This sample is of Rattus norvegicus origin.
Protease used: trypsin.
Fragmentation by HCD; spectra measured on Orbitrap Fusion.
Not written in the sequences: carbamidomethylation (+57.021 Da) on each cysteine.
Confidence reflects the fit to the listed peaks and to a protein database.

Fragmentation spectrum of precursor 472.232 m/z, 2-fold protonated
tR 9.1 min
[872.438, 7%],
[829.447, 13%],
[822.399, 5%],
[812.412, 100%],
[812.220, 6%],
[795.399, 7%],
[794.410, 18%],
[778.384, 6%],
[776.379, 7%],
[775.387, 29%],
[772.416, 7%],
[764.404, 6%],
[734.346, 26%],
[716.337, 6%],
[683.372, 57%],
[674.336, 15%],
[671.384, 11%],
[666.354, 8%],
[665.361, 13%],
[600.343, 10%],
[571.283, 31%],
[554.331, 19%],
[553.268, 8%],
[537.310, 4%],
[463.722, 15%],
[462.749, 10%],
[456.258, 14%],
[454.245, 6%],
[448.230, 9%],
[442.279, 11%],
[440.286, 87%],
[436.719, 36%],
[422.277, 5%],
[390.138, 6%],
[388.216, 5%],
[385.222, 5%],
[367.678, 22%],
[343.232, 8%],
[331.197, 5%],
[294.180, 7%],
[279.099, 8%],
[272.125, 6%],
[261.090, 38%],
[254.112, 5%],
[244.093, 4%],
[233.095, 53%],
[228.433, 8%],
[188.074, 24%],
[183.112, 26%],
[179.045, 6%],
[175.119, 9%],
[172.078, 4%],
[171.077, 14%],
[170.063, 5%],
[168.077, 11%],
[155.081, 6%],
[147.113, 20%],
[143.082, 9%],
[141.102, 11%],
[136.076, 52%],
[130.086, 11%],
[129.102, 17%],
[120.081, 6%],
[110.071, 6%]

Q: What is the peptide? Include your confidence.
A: MEENPPVK, very strong

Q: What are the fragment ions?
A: 147.113 is y1, 343.232 is y3, 440.286 is y4, 554.331 is y5, 683.372 is y6, 812.412 is y7, 261.090 is b2, 129.102 is y1-18, 130.086 is y1-17, 422.277 is y4-18, 665.361 is y6-18, 794.410 is y7-18, 233.095 is a2, 463.722 is precursor-17^2, 244.093 is int(EN), 294.180 is int(PPV)
Apparently also in the isolation window: APTDIDSPK, 2+, precursor 472.24. Ions: 331.197 is y3, 674.336 is y6, 775.387 is y7, 872.438 is y8